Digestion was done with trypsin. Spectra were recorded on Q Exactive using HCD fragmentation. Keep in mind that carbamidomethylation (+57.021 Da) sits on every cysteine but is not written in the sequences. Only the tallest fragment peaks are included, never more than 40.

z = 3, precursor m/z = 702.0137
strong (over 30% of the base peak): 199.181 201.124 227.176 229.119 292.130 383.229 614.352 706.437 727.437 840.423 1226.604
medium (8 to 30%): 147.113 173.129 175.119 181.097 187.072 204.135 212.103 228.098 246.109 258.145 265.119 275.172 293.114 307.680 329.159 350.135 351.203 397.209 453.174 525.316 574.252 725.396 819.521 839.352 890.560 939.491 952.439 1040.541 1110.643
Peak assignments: 147.11 y1, 275.17 y2, 525.32 y4, 725.40 y6, 840.42 y7, 939.49 y8, 1040.54 y9, 1226.60 y11, 229.12 b2, 258.15 y2-NH3, 201.12 a2, 228.10 int(TSG-H2O), 246.11 int(TSG), 453.17 int(DAEH)
Proposed sequence: DLYQTSGIGETVDAEHIQK
Assignment confidence: 0.99
Not ruled out: nothing close
PTMs: none
Elemental formula: C90H142N24O34
Calculated mass: 2103.0120 Da
Precursor mass error: +3.4 ppm
Neutral mass: 2103.019 Da
Order not shown by the fragments: D1-L2, Y3-I8, G9-E10, A14-E15, H16-I17